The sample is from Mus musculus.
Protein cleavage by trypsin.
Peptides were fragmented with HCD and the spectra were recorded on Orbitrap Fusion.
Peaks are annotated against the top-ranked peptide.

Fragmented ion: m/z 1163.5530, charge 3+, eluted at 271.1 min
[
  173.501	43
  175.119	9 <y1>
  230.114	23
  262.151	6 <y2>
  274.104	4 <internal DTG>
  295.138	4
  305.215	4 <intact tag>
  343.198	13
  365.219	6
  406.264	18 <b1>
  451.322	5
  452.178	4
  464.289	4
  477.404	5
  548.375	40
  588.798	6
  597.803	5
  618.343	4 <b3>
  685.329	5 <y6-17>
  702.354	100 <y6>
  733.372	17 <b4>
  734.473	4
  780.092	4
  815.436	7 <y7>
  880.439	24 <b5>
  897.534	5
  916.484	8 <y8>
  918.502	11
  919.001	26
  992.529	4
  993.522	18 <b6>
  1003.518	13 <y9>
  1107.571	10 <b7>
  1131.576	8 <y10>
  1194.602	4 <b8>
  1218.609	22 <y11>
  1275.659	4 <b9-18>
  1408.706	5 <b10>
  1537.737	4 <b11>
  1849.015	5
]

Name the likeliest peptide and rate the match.
(tmtpro)-TPDDFLNSVDEMDTGDTISQSTLPSQQSR 99%